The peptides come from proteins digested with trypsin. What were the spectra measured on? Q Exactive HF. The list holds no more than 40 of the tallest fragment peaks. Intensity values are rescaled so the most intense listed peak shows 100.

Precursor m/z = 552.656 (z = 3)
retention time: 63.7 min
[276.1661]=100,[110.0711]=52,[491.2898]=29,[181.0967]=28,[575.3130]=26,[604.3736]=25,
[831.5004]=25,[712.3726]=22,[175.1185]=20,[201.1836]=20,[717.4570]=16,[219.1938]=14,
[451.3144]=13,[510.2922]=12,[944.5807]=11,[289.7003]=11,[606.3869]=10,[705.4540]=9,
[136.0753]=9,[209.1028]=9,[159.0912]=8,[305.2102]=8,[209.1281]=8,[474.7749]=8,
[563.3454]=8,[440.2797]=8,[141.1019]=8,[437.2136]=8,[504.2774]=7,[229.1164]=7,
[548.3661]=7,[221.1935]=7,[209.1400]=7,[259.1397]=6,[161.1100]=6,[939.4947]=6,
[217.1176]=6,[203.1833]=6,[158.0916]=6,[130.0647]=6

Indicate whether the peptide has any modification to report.
Yes. Present: an iTRAQ 8-plex tag on the N-terminus.

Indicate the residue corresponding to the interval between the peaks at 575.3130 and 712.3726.
The difference is 137.0596, which corresponds to histidine (H), residue mass 137.0589.

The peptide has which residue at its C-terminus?
Arginine (R).

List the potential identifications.
[iTRAQ8plex]-WLLNIHAIDTR
Match probability: 99%

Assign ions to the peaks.
immonium H	110.0711
y1-NH3	158.0916
immonium W	159.0912
y1	175.1185
HA internal	209.1028
ID internal	229.1164
y2-NH3	259.1397
y2	276.1661
intact tag	305.2102
HAID internal	437.2136
b1	491.2898
y4	504.2774
y5	575.3130
b2	604.3736
y6	712.3726
b3	717.4570
b4	831.5004
y8	939.4947
b5	944.5807